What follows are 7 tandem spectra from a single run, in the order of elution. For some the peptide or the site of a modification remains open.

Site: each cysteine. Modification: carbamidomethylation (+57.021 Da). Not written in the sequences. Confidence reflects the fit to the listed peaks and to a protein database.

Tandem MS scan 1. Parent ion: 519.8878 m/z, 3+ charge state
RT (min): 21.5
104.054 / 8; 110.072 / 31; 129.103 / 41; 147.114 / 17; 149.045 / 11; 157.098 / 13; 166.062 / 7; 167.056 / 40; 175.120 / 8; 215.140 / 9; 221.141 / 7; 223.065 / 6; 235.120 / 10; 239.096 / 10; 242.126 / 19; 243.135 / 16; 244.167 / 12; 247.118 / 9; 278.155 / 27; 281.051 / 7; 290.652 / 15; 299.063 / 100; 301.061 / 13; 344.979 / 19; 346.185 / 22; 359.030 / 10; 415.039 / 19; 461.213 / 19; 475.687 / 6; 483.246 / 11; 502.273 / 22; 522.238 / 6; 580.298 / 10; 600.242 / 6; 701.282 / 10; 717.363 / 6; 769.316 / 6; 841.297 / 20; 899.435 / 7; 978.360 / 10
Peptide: GVAMNACDHPHGGGR with a sodium ion in place of a proton (+21.982 Da) (unlocalised)
Confidence in the match: 0.90
Protein: Large ribosomal subunit protein uL2m (CAALFM_C300450CA, Q5A7P6)
Residues: 310-324
Ion assignments:
m/z 129.103: a2
m/z 110.072: immonium H
m/z 346.185: y4
m/z 841.297: b8
m/z 242.126: y5 2+
m/z 290.652: y6 2+
m/z 157.098: b2
m/z 483.246: y5
m/z 978.360: b9
m/z 701.282: y13 2+
m/z 580.298: y6
m/z 175.120: y1
m/z 104.054: immonium M
m/z 717.363: y7
m/z 600.242: y11 2+

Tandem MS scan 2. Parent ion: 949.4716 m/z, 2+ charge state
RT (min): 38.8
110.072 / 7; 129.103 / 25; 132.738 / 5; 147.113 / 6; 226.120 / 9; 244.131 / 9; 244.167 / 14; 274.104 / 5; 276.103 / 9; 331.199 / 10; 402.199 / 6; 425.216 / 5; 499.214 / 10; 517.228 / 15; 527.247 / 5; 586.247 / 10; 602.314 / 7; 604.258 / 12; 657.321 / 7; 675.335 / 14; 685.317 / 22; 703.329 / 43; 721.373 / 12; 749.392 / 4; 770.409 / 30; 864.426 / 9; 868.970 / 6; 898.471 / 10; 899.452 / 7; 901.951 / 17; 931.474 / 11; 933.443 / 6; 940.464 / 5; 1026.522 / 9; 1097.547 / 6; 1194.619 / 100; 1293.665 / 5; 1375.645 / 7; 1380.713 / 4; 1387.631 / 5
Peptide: TGDKDSVPAGAGAPAGVDSPK via the M+1 peak
Confidence in the match: 0.99
Modified residues: none
Backbone bonds with an ion: 13 of 20
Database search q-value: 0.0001
Protein: Uncharacterized protein (CAALFM_C501000CA, Q5A1M5)
Residues: 182-202
Residues the ladder does not order: T1-D3, G10-A11, G12-A13, P14-A15, G16-D18
Ion assignments:
m/z 1194.619: y14
m/z 703.329: b7
m/z 770.409: y8
m/z 129.103: y1-H2O
m/z 685.317: b7-H2O
m/z 517.228: b5
m/z 675.335: a7
m/z 244.167: y2
m/z 604.258: b6
m/z 331.199: y3
m/z 586.247: b6-H2O
m/z 499.214: b5-H2O
m/z 898.471: y10
m/z 244.131: int. DK
m/z 226.120: int. PAG
m/z 1026.522: y12
m/z 602.314: y6
m/z 402.199: b4
m/z 1097.547: y13
m/z 147.113: y1
m/z 527.247: int. PAGVDS
m/z 940.464: p-NH3 2+
m/z 1293.665: y15
m/z 425.216: int. PAGAGA
m/z 274.104: b3
m/z 1380.713: y16

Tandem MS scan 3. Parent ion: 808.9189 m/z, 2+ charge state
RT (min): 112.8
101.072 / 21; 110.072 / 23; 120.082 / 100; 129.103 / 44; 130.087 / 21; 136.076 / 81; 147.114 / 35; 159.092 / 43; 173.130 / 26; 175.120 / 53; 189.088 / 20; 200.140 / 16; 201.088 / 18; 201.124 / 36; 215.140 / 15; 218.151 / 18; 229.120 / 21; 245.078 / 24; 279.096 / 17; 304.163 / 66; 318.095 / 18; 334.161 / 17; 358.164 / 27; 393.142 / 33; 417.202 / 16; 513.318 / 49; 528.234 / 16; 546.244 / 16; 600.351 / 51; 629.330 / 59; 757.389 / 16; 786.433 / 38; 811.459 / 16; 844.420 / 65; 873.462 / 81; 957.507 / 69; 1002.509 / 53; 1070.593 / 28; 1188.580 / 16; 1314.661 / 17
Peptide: TSLDEILSQPIDER via the M+1 peak
Confidence in the match: 0.99
Modified residues: none
Backbone bonds with an ion: 10 of 13
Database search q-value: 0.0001
Protein: alanine--glyoxylate transaminase (FOB64_002844, A0A8H6F3A5)
Residues: 285-298
Residues the ladder does not order: T1-S2, P10-D12
Ion assignments:
m/z 957.507: y8
m/z 304.163: y2
m/z 844.420: y7
m/z 629.330: y5
m/z 175.120: y1
m/z 1070.593: y9
m/z 358.164: int. LDE
m/z 101.072: immonium Q
m/z 189.088: b2
m/z 1314.661: y11
m/z 528.234: b5-H2O
m/z 757.389: y6
m/z 417.202: b4
m/z 546.244: b5

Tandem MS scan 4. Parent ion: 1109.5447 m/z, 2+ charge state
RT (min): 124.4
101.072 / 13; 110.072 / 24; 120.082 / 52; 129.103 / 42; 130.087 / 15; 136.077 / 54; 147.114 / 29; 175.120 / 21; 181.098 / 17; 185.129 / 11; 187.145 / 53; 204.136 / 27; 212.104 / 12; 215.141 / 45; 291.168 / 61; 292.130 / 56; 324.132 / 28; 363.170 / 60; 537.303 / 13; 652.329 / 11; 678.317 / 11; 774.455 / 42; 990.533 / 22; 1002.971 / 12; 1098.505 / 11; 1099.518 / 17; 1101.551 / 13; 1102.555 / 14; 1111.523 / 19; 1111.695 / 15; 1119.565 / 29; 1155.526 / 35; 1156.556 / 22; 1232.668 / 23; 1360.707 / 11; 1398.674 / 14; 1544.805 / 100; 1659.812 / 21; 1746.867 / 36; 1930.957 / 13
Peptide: TIFTDELNKGPSFDDFVSGK via the M+1 peak
Confidence in the match: 0.90
Modified residues: none
Backbone bonds with an ion: 8 of 19
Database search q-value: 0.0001
Protein: Lipoyl synthase, mitochondrial (LAB5, P0CH67)
Residues: 38-57
Residues the ladder does not order: T1-I2, F3-K9, P11-D14, F16-V17
Ion assignments:
m/z 291.168: y3
m/z 187.145: a2
m/z 120.082: immonium F
m/z 215.141: b2
m/z 129.103: y1-H2O
m/z 1155.526: y11
m/z 1119.565: b10
m/z 147.114: y1
m/z 204.136: y2
m/z 130.087: y1-NH3
m/z 1102.555: b10-NH3
m/z 537.303: y5
m/z 1101.551: b10-H2O
m/z 652.329: y6
m/z 1098.505: y10

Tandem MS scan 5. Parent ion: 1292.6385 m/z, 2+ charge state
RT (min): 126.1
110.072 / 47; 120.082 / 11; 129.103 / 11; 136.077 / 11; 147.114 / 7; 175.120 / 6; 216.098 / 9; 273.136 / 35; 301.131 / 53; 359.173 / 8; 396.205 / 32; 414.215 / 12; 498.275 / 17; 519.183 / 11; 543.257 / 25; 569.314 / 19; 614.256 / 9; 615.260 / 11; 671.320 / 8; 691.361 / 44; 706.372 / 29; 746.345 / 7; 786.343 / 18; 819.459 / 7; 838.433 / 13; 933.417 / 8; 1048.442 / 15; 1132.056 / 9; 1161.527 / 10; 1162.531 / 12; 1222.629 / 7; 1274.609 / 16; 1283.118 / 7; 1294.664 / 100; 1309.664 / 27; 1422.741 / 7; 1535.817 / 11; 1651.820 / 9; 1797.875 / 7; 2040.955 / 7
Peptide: HYLEQDFDLISSQSTLHAGFFK via the M+1 peak
Confidence in the match: 0.99
Modified residues: none
Backbone bonds with an ion: 15 of 21
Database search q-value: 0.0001
Protein: RNA-binding protein RMD9, mitochondrial (RMD9, Q5A2V2)
Residues: 383-404
Residues the ladder does not order: H1-Y2, S12-T15, G19-F21
Ion assignments:
m/z 301.131: b2
m/z 110.072: immonium H
m/z 273.136: a2
m/z 396.205: b3-H2O
m/z 706.372: y6
m/z 1309.664: y12
m/z 543.257: b4
m/z 569.314: y5
m/z 786.343: b6
m/z 498.275: y4
m/z 1274.609: b10
m/z 1048.442: b8
m/z 414.215: b3
m/z 1162.531: b9 M+1
m/z 136.077: immonium Y
m/z 1535.817: y14
m/z 120.082: immonium F
m/z 129.103: y1-H2O
m/z 1161.527: b9
m/z 216.098: int. SQ
m/z 671.320: b5
m/z 933.417: b7
m/z 1283.118: p-H2O 2+
m/z 819.459: y7
m/z 1222.629: y11
m/z 147.114: y1
m/z 1422.741: y13

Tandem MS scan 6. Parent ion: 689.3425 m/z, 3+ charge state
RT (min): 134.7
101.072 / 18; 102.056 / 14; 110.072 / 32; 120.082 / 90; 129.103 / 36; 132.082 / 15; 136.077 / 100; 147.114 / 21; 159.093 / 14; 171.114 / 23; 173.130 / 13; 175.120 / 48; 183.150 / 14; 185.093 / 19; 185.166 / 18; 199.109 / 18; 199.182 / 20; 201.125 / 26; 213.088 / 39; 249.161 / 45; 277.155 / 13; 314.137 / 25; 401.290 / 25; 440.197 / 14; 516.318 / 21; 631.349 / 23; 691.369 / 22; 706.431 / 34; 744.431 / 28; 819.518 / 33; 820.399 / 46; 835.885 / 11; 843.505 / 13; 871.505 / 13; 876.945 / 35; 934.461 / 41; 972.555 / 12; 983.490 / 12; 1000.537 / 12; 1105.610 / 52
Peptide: TPDLGGNSTTQEVIDDIIR + a sodium ion in place of a proton (+21.982 Da) (site open)
Confidence in the match: 0.90
Protein: homoisocitrate dehydrogenase (LYS12, Q5A9D9)
Residues: 356-374
Ion assignments:
m/z 175.120: y1
m/z 820.399: y15 2+
m/z 934.461: y17 2+
m/z 876.945: y16 2+
m/z 744.431: y6
m/z 314.137: b3
m/z 401.290: y3
m/z 631.349: y5
m/z 171.114: a2
m/z 516.318: y4
m/z 101.072: immonium Q
m/z 199.109: b2
m/z 843.505: y7

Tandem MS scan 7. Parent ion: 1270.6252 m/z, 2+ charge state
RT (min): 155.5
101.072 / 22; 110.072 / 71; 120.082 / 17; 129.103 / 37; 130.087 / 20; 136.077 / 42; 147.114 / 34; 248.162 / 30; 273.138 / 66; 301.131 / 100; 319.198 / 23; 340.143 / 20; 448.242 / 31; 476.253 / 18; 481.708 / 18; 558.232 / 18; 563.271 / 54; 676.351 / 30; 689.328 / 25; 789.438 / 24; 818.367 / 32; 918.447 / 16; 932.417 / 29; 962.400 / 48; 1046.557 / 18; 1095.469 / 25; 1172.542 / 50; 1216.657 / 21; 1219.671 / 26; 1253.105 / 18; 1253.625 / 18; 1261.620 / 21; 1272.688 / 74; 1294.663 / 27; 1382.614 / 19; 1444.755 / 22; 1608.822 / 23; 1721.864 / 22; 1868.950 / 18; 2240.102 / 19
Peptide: HYSSTLENYTQGLQ[Deamidated]QLIDEATK
Confidence in the match: 0.35
Lower-ranked matches: HYSSTLENYTQGLQQ[Deamidated]LIDEATK - 0.35; HYSSTLENYTQGLQQLIDEATK via the M+1 peak - 0.20
The extra dalton could be deamidation or an isotope peak.
Protein: MHD domain-containing protein (CAALFM_C400420CA, A0A1D8PL12)
Residues: 45-66
Ion assignments for the leading candidate:
m/z 301.131: b2
m/z 110.072: immonium H
m/z 273.138: a2
m/z 563.271: y5
m/z 136.077: immonium Y
m/z 129.103: y1-H2O
m/z 147.114: y1
m/z 818.367: b7
m/z 448.242: y4
m/z 248.162: y2
m/z 676.351: y6
m/z 932.417: b8
m/z 689.328: b6
m/z 1095.469: b9
m/z 789.438: y7
m/z 319.198: y3
m/z 1608.822: y14
m/z 101.072: immonium Q
m/z 1216.657: y11
m/z 1261.620: p-H2O 2+
m/z 130.087: y1-NH3
m/z 2240.102: y20
m/z 558.232: b5-H2O

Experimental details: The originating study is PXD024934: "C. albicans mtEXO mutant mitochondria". Sample species: Candida albicans. Isolated mitochondria; filter-aided sample preparation with trypsin digestion on 30 kDa spin filters; LC-MS/MS on an LTQ Orbitrap Elite. Protein digestion was performed with trypsin. The fragmentation method was HCD, and the measurements were made on LTQ Orbitrap Elite.